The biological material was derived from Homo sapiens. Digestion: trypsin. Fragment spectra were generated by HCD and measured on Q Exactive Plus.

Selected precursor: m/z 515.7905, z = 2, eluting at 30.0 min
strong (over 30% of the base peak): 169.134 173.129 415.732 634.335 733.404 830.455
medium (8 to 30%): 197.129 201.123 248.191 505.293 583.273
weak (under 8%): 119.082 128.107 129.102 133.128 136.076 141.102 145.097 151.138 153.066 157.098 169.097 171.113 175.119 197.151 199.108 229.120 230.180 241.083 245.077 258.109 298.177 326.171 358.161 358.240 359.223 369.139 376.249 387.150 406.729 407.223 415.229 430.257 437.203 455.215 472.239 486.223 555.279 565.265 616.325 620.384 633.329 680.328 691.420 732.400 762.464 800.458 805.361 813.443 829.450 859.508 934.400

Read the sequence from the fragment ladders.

The precursor's neutral mass is 1029.566 Da, given m/z 515.7905 and charge 2+.

Series: y; read from: C-terminus; start: water plus a proton (19.018):
y1 151.138: +132.120 = K(+4.03)
y2 248.191: +97.053 = P
y3 376.249: +128.058 = Q
y4 505.293: +129.044 = E
y5 634.335: +129.042 = E
y6 733.404: +99.069 = V
y7 830.455: +97.051 = P
Step from the final y ion to the whole peptide (MH+): 200.12 = a gap that may be L/I + S, or T + V (this step gives no order)

b series, N-terminal end first, starting from the mass of a proton (1.007):
b2 201.123: +200.116 = a gap that may be L/I + S, or T + V (this step gives no order)
b3 298.177: +97.054 = P

These singly charged ions give only part of the sequence: <200.116>PVEEQPK[Label:2H(4)].

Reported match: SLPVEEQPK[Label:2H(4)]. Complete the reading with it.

- SL: calculated 200.116, observed 200.116
Calculated mass 1029.564 Da; observed 1029.566 Da.

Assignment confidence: 99%
Matched peaks: 151.138 is y1, 248.191 is y2, 376.249 is y3, 505.293 is y4, 634.335 is y5, 733.404 is y6, 830.455 is y7, 415.732 is y7++, 201.123 is b2, 298.177 is b3, 133.128 is y1-H2O, 230.180 is y2-H2O, 358.240 is y3-H2O, 359.223 is y3-NH3, 616.325 is y5-H2O, 406.729 is y7-H2O++, 173.129 is a2, 169.134 is int. PV-CO, 197.129 is int. PV, 229.120 is int. VE, 258.109 is int. EQ, 326.171 is int. PVE, 358.161 is int. VEE, 369.139 is int. EEQ-H2O, 387.150 is int. EEQ, 455.215 is int. PVEE, 486.223 is int. VEEQ, 583.273 is int. PVEEQ, 680.328 is int. PVEEQP